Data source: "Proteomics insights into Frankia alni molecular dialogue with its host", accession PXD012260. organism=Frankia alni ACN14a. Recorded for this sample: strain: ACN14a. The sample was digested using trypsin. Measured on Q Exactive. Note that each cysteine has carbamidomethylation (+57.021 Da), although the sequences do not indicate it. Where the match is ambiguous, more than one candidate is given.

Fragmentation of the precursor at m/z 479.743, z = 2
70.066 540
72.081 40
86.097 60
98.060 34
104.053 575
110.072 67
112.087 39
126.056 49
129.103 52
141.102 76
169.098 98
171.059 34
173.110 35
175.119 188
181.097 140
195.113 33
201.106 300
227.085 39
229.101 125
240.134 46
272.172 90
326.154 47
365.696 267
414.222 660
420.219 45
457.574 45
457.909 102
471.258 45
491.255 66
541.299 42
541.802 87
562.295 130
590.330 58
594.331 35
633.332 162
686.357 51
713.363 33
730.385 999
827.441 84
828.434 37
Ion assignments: 730.385 = y8+, 414.222 = y9++, 104.053 = imm M, 70.066 = imm P, 201.106 = a2+, 365.696 = y8++, 175.119 = y1+, 633.332 = y7+, 562.295 = y6+, 229.101 = b2+, 169.098 = int. PA, 827.441 = y9+, 141.102 = int. PA-CO, 491.255 = y5+, 326.154 = b3+, 240.134 = int. PAA, 420.219 = y4+, 112.087 = imm R-NH3, 713.363 = y8-NH3+, 195.113 = int. PP
What it could be:
  MPPAAASASR	99%
Formula: C39H67N13O13S
Monoisotopic mass: 957.4702 Da
Bonds covered: 7 of 9
From protein: Phosphotransferase (FRAAL3559, Q0RJV8)
Protein positions: 62-71
Organism: Frankia alni
Measured neutral mass: 957.471 Da
Order not shown by the fragments: S7-S9